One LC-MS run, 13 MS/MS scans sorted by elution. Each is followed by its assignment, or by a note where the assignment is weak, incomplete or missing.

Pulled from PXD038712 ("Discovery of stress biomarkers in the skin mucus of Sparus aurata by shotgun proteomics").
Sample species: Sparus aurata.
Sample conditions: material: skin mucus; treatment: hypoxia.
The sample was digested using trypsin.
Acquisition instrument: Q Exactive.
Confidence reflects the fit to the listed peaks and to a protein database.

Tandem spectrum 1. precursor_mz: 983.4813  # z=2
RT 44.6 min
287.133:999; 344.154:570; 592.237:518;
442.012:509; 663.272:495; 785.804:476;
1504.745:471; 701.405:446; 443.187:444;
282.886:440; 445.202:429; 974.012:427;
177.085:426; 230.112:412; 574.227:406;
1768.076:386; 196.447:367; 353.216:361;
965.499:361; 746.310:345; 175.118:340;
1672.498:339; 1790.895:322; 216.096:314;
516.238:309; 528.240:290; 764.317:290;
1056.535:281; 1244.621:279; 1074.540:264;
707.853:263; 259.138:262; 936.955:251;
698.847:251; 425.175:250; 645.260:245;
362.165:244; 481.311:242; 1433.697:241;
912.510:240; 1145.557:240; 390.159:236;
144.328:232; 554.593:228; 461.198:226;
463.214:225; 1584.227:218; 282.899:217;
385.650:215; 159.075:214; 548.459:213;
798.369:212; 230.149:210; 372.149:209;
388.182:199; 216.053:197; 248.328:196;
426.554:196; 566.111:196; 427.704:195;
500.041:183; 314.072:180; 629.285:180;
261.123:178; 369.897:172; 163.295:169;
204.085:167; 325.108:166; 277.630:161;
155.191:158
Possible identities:
#1 ASSGSAMATKPGVVSTATGGATG, 0.99
Cleavage: one end was not made by the enzyme
Fragment assignments: 159.075 = b2, 177.085 = y2, 216.096 = internal-GSA, 230.112 = y3-H2O, 230.149 = internal-TK, 287.133 = y4-H2O, 344.154 = y5-H2O, 353.216 = internal-PGVV, 362.165 = y5, 372.149 = b5-H2O, 390.159 = b5, 443.187 = b6-H2O, 445.202 = y6-H2O, 461.198 = b6, 463.214 = y6, 516.238 = y7-H2O, 574.227 = b7-H2O, 592.237 = b7, 645.260 = b8-H2O, 663.272 = b8, 707.853 = b16-H2O^2, 746.310 = b9-H2O, 764.317 = b9, 936.955 = b22-H2O^2, 1056.535 = y13-H2O, 1074.540 = y13, 1145.557 = b13, 1244.621 = b14

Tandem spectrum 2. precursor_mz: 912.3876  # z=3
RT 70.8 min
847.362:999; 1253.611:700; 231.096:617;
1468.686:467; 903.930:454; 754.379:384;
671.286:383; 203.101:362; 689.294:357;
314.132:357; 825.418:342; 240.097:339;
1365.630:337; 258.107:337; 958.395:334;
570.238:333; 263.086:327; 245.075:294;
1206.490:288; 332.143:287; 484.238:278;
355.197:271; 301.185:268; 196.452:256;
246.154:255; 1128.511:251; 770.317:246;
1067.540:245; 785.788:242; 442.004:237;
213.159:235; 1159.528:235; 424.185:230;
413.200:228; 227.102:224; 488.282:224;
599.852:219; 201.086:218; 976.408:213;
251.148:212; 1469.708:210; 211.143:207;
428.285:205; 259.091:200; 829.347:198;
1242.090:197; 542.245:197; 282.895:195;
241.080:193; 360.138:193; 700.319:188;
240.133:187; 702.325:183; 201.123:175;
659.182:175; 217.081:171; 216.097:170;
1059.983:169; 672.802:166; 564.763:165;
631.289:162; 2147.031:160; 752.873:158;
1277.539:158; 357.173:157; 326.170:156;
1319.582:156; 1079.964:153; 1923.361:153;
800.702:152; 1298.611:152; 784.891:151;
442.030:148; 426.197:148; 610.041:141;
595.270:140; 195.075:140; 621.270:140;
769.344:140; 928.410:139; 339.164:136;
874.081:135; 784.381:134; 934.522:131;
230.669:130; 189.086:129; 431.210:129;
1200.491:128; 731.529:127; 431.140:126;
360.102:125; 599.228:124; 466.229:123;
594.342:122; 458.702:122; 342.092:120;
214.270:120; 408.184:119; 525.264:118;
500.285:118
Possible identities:
#1 TETVEEPIDEDAEATEEPEKETDE, 0.90
Cleavage: one end was not made by the enzyme
Fragment assignments: 203.101 = a2, 231.096 = b2, 245.075 = y2-H2O, 263.086 = y2, 314.132 = b3-H2O, 326.170 = internal-PID, 332.143 = b3, 342.092 = internal-DED-H2O, 355.197 = internal-PEK, 360.102 = internal-DED, 360.138 = internal-TEE, 413.200 = b4-H2O, 424.185 = y7^2, 431.140 = internal-DEDA, 431.210 = b4, 484.238 = internal-EPEK, 542.245 = b5-H2O, 570.238 = internal-PIDED, 621.270 = y5, 671.286 = b6-H2O, 689.294 = b6, 829.347 = y7-H2O, 847.362 = y7, 958.395 = y8-H2O, 976.408 = y8, 1206.490 = y10, 1277.539 = y11

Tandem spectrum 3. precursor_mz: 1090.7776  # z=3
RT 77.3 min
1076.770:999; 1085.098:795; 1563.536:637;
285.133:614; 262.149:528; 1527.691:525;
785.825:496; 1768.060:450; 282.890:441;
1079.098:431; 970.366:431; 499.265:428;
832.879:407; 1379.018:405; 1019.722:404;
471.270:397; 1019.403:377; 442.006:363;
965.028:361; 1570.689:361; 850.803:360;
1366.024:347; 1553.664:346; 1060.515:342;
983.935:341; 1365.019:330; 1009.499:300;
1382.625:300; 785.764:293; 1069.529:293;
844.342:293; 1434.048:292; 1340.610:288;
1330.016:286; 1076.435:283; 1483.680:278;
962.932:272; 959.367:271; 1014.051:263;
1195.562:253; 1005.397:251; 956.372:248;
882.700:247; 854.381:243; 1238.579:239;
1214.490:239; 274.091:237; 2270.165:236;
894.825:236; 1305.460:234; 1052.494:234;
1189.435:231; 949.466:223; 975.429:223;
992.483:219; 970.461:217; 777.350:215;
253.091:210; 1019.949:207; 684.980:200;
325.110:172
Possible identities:
#1 TLFHDDDDDDDMGAHSTSGADNEYNLR(cit)SR, 0.85
Fragment assignments: 262.149 = y2, 471.270 = a4, 499.265 = b4, 777.350 = y14-NH3^2, 844.342 = b7, 850.803 = b15^2, 854.381 = y15^2, 959.367 = b8, 970.366 = y26^3, 975.429 = y18-NH3^2, 983.935 = y18^2, 1052.494 = y8, 1085.098 = precursor-NH3^3, 1189.435 = b10, 1238.579 = y10, 1382.625 = y12, 1483.680 = y13, 1553.664 = y14-NH3, 1563.536 = b14, 1570.689 = y14

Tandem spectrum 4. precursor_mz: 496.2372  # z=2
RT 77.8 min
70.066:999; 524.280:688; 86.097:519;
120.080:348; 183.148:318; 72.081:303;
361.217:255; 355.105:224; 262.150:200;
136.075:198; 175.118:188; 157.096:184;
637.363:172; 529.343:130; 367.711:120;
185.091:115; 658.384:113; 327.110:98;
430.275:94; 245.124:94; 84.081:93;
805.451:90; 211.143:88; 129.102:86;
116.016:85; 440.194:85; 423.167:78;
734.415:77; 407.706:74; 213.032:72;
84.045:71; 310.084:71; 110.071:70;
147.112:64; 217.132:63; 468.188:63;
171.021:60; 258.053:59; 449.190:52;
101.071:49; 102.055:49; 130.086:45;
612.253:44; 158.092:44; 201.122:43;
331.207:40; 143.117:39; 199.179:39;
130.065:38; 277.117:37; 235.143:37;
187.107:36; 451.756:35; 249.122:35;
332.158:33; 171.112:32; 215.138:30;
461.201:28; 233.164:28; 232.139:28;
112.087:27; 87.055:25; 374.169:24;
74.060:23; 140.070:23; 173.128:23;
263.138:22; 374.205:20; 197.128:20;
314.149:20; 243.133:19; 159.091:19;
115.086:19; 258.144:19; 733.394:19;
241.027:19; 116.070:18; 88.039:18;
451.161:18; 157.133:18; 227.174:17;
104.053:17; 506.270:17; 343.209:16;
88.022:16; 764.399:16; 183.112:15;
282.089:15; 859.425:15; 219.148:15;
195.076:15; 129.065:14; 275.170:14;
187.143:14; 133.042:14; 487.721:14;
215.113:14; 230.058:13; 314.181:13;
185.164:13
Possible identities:
#1 C(cam)N(-nh3)PIYVSR, 0.90
Fragment assignments: 70.066 = immonium P, 72.081 = immonium V, 86.097 = immonium L/I, 112.087 = immonium R-NH3, 133.042 = a1, 136.075 = immonium Y, 158.092 = y1-NH3, 175.118 = y1, 183.148 = internal-PI-CO, 187.107 = internal-VS, 195.076 = internal-N(-nh3)P, 211.143 = internal-PI, 230.058 = a2, 235.143 = internal-YV-CO, 241.027 = b2-NH3, 245.124 = y2-NH3, 258.053 = b2, 262.150 = y2, 263.138 = internal-YV, 327.110 = a3, 343.209 = y3-H2O, 355.105 = b3, 361.217 = y3, 367.711 = y6^2, 374.205 = internal-PIY, 407.706 = y7-NH3^2, 440.194 = a4, 451.161 = b4-NH3, 468.188 = b4, 487.721 = precursor-NH3^2, 506.270 = y4-H2O, 524.280 = y4, 637.363 = y5, 734.415 = y6

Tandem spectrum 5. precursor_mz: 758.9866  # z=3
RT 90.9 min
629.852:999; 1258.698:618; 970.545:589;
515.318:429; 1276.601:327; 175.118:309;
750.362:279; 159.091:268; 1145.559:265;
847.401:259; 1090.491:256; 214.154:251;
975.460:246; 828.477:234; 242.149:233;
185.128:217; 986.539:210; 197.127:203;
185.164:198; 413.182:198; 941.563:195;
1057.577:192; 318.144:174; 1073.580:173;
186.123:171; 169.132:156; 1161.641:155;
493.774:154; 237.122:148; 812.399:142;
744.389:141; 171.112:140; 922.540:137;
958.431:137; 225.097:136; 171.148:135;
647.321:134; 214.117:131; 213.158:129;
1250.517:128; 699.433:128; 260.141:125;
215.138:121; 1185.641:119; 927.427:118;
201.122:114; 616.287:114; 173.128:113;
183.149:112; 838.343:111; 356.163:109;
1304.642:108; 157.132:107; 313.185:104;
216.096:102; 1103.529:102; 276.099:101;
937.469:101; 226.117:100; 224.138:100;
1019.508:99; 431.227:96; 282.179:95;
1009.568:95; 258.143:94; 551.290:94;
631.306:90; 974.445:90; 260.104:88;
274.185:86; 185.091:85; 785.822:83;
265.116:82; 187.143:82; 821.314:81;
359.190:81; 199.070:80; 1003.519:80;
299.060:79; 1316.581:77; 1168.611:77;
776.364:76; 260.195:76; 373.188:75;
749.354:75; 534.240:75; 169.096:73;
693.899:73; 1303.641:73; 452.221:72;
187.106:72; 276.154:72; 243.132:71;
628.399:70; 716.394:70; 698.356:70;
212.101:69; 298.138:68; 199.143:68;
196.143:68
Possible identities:
#1 QNHESNQWC(cam)YDNFVNYR at M+1, 0.90
Fragment assignments: 159.091 = immonium W, 175.118 = y1, 225.097 = b2-H2O, 452.221 = y3, 551.290 = y4, 698.356 = y5, 812.399 = y6, 821.314 = b7-NH3, 838.343 = b7, 927.427 = y7, 1090.491 = y8, 1250.517 = y9

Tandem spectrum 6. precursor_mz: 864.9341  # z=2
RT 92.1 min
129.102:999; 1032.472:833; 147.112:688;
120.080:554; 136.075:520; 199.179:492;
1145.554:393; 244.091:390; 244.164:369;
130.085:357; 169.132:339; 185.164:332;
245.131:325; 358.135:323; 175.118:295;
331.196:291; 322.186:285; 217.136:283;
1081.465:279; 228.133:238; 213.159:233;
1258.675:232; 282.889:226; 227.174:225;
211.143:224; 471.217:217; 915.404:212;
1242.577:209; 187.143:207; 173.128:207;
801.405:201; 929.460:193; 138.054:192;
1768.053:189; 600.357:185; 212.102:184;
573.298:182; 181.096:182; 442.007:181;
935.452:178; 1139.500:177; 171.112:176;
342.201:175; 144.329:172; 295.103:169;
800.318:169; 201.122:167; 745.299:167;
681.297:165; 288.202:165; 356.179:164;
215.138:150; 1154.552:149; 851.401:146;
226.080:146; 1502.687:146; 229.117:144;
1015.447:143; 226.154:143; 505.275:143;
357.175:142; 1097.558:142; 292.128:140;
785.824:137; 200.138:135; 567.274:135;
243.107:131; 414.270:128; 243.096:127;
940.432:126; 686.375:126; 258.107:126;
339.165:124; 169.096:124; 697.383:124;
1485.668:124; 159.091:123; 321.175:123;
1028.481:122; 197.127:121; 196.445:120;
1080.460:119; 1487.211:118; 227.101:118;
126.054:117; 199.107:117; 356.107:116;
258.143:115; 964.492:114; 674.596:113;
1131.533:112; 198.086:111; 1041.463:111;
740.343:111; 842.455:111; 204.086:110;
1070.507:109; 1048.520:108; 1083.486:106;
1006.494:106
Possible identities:
#1 LLDQNLCQDLNQSPK, 0.99
Fragment assignments: 129.102 = y1-H2O, 130.085 = y1-NH3, 147.112 = y1, 199.179 = a2, 226.154 = y2-H2O, 227.174 = b2, 244.164 = y2, 331.196 = y3, 342.201 = b3, 357.175 = internal-LDQ, 358.135 = internal-DQN, 471.217 = internal-LDQN, 567.274 = b5-NH3, 573.298 = y5, 686.375 = y6, 697.383 = b6, 801.405 = y7, 929.460 = y8, 1015.447 = y9-NH3, 1032.472 = y9, 1145.554 = y10, 1242.577 = y11-NH3, 1502.687 = y13

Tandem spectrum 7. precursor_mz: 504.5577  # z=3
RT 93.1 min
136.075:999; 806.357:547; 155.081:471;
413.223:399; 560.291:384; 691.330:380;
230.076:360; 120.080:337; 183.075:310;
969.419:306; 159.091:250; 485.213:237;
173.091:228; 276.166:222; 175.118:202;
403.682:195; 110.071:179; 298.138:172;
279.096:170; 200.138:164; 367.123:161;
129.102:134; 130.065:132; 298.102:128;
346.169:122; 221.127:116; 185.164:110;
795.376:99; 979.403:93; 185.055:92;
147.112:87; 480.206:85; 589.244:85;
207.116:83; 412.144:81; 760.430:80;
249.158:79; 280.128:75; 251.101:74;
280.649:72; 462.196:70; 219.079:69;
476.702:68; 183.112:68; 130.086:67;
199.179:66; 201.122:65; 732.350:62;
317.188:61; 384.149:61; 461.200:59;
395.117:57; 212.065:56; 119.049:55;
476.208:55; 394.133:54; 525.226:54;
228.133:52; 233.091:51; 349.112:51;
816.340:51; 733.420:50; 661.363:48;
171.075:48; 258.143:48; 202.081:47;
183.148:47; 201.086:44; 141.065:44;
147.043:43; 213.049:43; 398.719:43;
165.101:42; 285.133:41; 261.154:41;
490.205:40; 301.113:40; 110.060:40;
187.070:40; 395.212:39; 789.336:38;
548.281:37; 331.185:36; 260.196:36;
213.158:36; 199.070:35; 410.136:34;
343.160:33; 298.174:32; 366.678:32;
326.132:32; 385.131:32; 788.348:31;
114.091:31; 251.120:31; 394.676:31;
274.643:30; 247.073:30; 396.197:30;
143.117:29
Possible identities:
#1 EADNIYN(deam)MFHTR, 0.99
Fragment assignments: 110.071 = immonium H, 120.080 = immonium F, 136.075 = immonium Y, 173.091 = a2, 175.118 = y1, 183.075 = b2-H2O, 187.070 = internal-AD, 200.138 = internal-NI-CO, 201.086 = b2, 202.081 = internal-DN-CO, 207.116 = y3^2, 219.079 = internal-N(deam)M-CO, 228.133 = internal-NI, 230.076 = internal-DN, 247.073 = internal-N(deam)M, 251.101 = internal-YN(deam)-CO, 276.166 = y2, 279.096 = internal-YN(deam), 280.649 = y4^2, 285.133 = internal-FH, 298.102 = b3-H2O, 301.113 = internal-ADN, 343.160 = internal-DNI, 346.169 = y5^2, 394.676 = y6-H2O^2, 395.212 = y3-H2O, 396.197 = y3-NH3, 403.682 = y6^2, 410.136 = internal-YN(deam)M, 412.144 = b4-H2O, 413.223 = y3, 476.208 = y7-H2O^2, 476.702 = y7-NH3^2, 485.213 = y7^2, 525.226 = b5-H2O, 560.291 = y4, 691.330 = y5, 788.348 = y6-H2O, 789.336 = y6-NH3, 806.357 = y6, 969.419 = y7

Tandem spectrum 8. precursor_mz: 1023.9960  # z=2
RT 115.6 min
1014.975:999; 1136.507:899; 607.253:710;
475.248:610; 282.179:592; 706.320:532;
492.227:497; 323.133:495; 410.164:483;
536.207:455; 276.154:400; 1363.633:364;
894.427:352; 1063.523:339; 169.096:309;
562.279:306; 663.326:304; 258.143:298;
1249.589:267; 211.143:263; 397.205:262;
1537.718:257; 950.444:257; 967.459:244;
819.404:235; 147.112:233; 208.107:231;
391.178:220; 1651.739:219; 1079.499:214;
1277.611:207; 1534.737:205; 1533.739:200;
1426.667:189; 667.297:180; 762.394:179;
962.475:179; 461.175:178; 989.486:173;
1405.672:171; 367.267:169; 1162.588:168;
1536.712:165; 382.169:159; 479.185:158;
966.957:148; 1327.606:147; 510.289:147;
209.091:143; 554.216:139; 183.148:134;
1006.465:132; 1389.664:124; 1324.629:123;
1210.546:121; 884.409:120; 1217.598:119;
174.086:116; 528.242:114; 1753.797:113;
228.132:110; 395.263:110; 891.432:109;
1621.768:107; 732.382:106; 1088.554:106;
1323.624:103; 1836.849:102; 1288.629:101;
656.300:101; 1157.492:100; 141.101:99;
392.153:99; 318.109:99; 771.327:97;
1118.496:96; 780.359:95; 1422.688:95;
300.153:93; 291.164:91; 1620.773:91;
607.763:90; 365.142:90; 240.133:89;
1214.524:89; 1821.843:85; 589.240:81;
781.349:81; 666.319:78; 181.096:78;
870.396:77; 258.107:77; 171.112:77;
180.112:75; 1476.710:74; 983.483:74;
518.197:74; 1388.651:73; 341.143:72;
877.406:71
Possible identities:
#1 IPAIDMQDVTAEVTSPSGSK at M+1, 0.90
Fragment assignments: 147.112 = y1, 183.148 = a2, 211.143 = b2, 282.179 = b3, 291.164 = y3, 300.153 = internal-AID, 367.267 = a4, 395.263 = b4, 397.205 = internal-PAID, 475.248 = y5, 510.289 = b5, 528.242 = internal-PAIDM, 562.279 = y6, 656.300 = internal-PAIDMQ, 663.326 = y7, 762.394 = y8, 884.409 = b8, 891.432 = y9, 962.475 = y10, 966.957 = y19^2, 967.459 = y19^2+i, 983.483 = b9, 1063.523 = y11, 1162.588 = y12, 1277.611 = y13, 1388.651 = y14-NH3, 1389.664 = y14-NH3+i, 1405.672 = y14, 1536.712 = y15, 1537.718 = y15+i, 1651.739 = y16
Probably mixed in: QPNSSGLNIGEMIVDTDEK, 2+, precursor 1023.99. Ions: 276.154 = y2, 391.178 = y3, 492.227 = y4, 607.253 = y5, 706.320 = y6, 819.404 = y7, 950.444 = y8, 1136.507 = y10, 1249.589 = y11, 1363.633 = y12, 1476.710 = y13, 1533.739 = y14, 1620.773 = y15, 1821.843 = y17

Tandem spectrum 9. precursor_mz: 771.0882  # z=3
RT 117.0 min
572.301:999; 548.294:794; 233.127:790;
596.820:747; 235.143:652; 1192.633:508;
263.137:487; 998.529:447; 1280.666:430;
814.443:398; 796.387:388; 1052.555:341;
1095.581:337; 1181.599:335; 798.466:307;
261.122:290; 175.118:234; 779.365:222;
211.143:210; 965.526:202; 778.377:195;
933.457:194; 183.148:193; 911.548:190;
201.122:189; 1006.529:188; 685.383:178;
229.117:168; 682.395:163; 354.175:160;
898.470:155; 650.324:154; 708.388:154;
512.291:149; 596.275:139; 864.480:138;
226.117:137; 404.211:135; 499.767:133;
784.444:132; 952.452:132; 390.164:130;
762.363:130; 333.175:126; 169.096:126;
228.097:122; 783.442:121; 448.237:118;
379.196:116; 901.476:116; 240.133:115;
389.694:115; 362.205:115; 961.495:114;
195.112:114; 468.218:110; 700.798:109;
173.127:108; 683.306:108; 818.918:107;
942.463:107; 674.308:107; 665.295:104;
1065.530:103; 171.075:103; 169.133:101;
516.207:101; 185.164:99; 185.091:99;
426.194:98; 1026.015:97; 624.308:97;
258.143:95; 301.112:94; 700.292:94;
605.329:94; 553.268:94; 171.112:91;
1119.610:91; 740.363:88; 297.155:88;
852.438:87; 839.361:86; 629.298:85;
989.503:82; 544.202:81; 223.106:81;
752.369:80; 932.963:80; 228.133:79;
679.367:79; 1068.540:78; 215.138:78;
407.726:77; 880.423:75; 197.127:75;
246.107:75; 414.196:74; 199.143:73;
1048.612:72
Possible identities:
#1 PQQNQSLPIIPPPSPGPALTMK, 0.99
Fragment assignments: 226.117 = b2, 261.122 = y2-NH3, 354.175 = b3, 379.196 = y3, 407.726 = y8^2, 468.218 = b4, 499.767 = y10^2, 548.294 = y11^2, 596.275 = b5, 596.820 = y12^2, 665.295 = b6-H2O, 683.306 = b6, 778.377 = b7-H2O, 779.365 = b7-NH3, 796.387 = b7, 814.443 = y8, 901.476 = y9, 989.503 = b9-NH3, 998.529 = y10, 1006.529 = b9, 1095.581 = y11, 1119.610 = b10, 1192.633 = y12

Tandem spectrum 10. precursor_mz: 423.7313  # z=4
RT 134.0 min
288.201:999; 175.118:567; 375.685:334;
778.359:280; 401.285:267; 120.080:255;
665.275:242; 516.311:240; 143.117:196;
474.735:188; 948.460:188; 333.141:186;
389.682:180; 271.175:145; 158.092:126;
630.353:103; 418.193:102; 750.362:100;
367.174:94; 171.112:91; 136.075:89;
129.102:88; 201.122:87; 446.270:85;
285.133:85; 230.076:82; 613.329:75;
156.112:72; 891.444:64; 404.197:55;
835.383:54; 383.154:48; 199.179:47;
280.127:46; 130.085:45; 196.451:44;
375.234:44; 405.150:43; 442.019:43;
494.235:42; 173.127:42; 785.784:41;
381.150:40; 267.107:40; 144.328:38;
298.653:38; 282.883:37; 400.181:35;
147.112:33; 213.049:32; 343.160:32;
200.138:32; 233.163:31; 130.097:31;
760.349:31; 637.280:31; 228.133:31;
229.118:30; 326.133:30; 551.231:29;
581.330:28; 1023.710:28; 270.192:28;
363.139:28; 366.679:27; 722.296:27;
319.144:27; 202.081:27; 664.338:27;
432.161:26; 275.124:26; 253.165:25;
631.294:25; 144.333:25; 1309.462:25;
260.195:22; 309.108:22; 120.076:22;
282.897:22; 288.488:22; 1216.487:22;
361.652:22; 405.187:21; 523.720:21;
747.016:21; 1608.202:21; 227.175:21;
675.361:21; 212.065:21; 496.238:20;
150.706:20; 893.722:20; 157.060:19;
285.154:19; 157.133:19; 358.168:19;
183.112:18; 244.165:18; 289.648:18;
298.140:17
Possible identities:
#1 FHHENIIGINDILR at M+1, 0.99
Fragment assignments: 120.080 = immonium F, 143.117 = internal-IG-CO, 158.092 = y1-NH3, 171.112 = internal-IG, 175.118 = y1, 199.179 = internal-II-CO, 200.138 = internal-NI-CO, 201.122 = internal-DI-CO, 202.081 = internal-ND-CO, 227.175 = internal-II, 228.133 = internal-NI, 229.118 = internal-DI, 230.076 = internal-ND, 267.107 = internal-HE, 270.192 = y2-H2O, 271.175 = y2-NH3, 275.124 = internal-HH, 285.133 = b2, 285.154 = internal-GIN, 288.201 = y2, 333.141 = b5^2, 343.160 = internal-IND, 363.139 = internal-HEN-H2O, 381.150 = internal-HEN, 389.682 = b6^2, 400.181 = internal-GIND, 401.285 = y3, 474.735 = b8^2, 494.235 = internal-HENI, 516.311 = y4, 551.231 = b4, 613.329 = y5-NH3, 630.353 = y5, 637.280 = a5, 665.275 = b5, 750.362 = a6, 760.349 = b6-H2O, 778.359 = b6, 891.444 = b7, 948.460 = b8

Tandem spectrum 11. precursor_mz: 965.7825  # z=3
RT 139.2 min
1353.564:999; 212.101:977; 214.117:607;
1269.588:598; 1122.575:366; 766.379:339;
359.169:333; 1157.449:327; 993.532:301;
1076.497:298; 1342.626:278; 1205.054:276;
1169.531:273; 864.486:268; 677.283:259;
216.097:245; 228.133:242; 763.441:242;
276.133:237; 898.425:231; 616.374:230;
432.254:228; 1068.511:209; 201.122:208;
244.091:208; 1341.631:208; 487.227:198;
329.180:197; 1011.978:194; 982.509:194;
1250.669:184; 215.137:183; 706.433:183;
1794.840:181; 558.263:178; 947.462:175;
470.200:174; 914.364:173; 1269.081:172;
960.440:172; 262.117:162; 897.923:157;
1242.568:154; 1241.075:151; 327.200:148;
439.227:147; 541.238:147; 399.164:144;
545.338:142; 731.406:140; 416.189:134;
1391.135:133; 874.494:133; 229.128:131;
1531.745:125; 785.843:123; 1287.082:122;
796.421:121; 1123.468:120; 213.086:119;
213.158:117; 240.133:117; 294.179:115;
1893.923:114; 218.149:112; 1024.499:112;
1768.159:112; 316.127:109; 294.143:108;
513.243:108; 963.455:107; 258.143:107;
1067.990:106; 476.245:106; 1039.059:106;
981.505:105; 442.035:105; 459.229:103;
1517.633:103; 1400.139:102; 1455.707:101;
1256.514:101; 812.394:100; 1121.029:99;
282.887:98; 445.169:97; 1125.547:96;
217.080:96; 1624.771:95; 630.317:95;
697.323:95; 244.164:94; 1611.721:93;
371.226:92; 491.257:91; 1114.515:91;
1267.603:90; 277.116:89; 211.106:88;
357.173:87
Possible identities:
#1 PNFGAAWEEVGDENEKEETFALASVR, 0.98
Fragment assignments: 212.101 = b2, 240.133 = internal-ASV-H2O, 258.143 = internal-ASV, 276.133 = internal-FGA, 359.169 = b3, 371.226 = internal-LASV, 399.164 = b4-NH3, 416.189 = b4, 432.254 = y4, 445.169 = internal-WEE, 459.229 = a5, 470.200 = b5-NH3, 487.227 = b5, 541.238 = b6-NH3, 545.338 = y5, 558.263 = b6, 616.374 = y6, 763.441 = y7, 864.486 = y8, 897.923 = y16^2, 898.425 = y16^2+i, 947.462 = y17^2, 993.532 = y9, 1011.978 = y18^2, 1067.990 = y19-NH3^2, 1076.497 = y19^2, 1122.575 = y10, 1169.531 = y20^2, 1205.054 = y21^2, 1250.669 = y11, 1256.514 = b12-NH3, 1269.081 = y23^2, 1342.626 = y24^2, 1391.135 = y25-NH3^2, 1794.840 = y16, 1893.923 = y17

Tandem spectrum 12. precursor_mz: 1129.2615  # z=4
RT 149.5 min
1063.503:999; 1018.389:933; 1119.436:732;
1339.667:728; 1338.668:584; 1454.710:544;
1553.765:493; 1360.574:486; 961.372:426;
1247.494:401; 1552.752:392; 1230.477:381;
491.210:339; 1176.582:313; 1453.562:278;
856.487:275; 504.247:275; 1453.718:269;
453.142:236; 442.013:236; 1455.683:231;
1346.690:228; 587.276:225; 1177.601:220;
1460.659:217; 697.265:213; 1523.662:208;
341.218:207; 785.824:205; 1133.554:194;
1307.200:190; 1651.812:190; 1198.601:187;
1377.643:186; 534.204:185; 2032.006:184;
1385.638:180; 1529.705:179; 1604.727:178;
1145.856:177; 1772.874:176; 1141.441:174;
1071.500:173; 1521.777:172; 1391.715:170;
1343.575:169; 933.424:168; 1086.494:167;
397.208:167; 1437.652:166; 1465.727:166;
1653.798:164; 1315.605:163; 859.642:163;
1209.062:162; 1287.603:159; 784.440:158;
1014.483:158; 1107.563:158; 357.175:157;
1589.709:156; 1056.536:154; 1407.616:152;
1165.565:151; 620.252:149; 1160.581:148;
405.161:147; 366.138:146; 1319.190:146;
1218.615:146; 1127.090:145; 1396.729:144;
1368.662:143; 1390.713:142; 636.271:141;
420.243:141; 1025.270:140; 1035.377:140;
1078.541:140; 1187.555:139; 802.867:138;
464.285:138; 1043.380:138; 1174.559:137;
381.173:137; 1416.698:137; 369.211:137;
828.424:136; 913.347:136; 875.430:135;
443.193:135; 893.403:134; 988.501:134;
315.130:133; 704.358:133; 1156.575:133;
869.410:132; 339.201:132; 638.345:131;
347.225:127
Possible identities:
#1 MIC(cam)EYSEEVTPIAVEMTQHLAMTFNQVIQTGPDEEGGDDK at M+1, 0.80
#2 MIC(cam)EYSEEVTPIAVEMTQHLAMTFN(deam)QVIQTGPDEEGGDDK, 0.05
Fragment assignments (best match): 341.218 = internal-QVI, 405.161 = b3, 453.142 = internal-C(cam)EY, 491.210 = y5, 534.204 = b4, 620.252 = y6, 697.265 = b5, 913.347 = b7, 961.372 = y9, 1018.389 = y10, 1119.436 = y11, 1141.441 = b9, 1230.477 = y12-NH3, 1247.494 = y12, 1360.574 = y13, 1523.662 = b13, 1604.727 = b14-H2O

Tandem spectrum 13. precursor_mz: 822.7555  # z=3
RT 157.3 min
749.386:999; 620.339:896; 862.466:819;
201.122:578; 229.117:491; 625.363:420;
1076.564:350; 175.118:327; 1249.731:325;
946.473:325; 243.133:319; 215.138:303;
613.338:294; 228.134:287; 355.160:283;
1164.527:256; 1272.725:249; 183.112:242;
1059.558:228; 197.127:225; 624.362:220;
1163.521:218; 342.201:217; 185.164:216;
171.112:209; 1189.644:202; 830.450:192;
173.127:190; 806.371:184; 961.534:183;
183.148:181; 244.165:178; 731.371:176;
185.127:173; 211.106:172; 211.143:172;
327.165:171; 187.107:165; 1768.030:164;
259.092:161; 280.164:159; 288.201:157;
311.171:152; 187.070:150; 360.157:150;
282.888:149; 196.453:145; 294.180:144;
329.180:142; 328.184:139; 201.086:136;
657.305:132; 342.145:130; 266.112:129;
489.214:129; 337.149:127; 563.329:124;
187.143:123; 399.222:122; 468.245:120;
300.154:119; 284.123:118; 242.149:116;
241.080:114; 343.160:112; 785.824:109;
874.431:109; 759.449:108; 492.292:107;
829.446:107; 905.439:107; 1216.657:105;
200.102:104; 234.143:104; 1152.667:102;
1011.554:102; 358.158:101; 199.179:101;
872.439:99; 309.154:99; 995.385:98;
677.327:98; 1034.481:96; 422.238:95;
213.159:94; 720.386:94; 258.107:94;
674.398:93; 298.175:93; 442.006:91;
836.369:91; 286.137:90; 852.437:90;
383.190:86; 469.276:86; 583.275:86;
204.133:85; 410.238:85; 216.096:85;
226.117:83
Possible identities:
#1 EVMFLGEVEEILDVIEPTQFK at M+1, 0.99
Fragment assignments: 201.122 = a2, 211.106 = b2-H2O, 229.117 = b2, 286.137 = internal-GEV, 294.180 = y2, 300.154 = internal-LGE, 309.154 = internal-PTQ-H2O, 327.165 = internal-PTQ, 328.184 = internal-LDV, 342.145 = b3-H2O, 342.201 = internal-ILD, 358.158 = internal-EVE, 360.157 = b3, 399.222 = internal-LGEV, 422.238 = y3, 489.214 = b4-H2O, 620.339 = y5, 677.327 = b6, 731.371 = y6-H2O, 749.386 = y6, 806.371 = b7, 830.450 = y14^2, 862.466 = y7, 905.439 = b8, 961.534 = y8, 1034.481 = b9, 1076.564 = y9, 1163.521 = b10, 1164.527 = b10+i, 1189.644 = y10